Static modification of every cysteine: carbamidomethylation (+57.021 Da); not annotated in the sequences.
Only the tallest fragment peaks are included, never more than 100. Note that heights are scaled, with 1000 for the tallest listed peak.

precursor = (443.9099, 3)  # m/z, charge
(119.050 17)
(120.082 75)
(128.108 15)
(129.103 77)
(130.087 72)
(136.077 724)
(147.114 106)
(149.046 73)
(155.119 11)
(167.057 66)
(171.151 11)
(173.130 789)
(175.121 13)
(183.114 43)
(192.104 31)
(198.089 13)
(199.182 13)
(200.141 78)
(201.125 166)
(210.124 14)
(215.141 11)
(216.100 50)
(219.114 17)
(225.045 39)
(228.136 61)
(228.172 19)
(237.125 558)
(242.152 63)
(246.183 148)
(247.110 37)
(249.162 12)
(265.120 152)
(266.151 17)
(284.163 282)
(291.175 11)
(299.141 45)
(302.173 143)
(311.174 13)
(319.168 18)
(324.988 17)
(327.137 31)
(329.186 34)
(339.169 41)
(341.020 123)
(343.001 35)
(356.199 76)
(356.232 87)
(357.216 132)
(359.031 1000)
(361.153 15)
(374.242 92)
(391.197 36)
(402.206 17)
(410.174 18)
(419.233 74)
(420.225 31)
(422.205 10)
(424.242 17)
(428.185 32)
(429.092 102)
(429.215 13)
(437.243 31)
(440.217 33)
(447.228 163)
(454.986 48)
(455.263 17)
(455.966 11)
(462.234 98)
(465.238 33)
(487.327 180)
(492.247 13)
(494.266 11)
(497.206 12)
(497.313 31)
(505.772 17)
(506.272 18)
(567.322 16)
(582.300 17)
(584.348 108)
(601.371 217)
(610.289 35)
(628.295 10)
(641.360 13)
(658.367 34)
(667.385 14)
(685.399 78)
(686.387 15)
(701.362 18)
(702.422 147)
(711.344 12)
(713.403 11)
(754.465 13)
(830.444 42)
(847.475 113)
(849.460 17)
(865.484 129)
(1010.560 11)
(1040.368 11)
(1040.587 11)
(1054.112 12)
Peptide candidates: {"SLTYYTNLQVK": "almost certain"}
Mods: none
Theoretical neutral mass: 1328.6976 Da
Bonds covered: 9 of 10
Neutral mass: 1328.708 Da
Matched peaks:
- a2, 173.130
- Imm-Y, 136.077
- int(TY-28), 237.125
- b3-18, 284.163
- y5, 601.371
- y4, 487.327
- b2, 201.125
- b4-18, 447.228
- int(TY), 265.120
- y2, 246.183
- y6, 702.422
- b3, 302.173
- y3-17, 357.216
- y7, 865.484
- y7-18, 847.475
- y5-17, 584.348
- y1, 147.114
- y3, 374.242
- y3-18, 356.232
- int(NL-28), 200.141
- y6-17, 685.399
- y1-18, 129.103
- y1-17, 130.087
- int(LQ), 242.152
- int(NL), 228.136
- int(TN), 216.100
- int(YY-28), 299.141
- b2-18, 183.114
- int(TY-18), 247.110
- b5-18, 610.289
- int(TNL), 329.186
- b4, 465.238
- int(TYY), 428.185
- a4, 437.243
- int(YY), 327.137
- y2-18, 228.172
- int(TYY-18), 410.174
- y8-18^2+ M+1, 506.272
- y7-18^2+, 424.242
- int(NLQV), 455.263
- y8-18^2+, 505.772
- int(TN-18), 198.089
- int(TNL-18), 311.174
- int(YTNL), 492.247
- b6-18, 711.344
- int(LT), 215.141

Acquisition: Species: Homo sapiens. The peptides come from proteins digested with trypsin. Precursor fragmentation: HCD.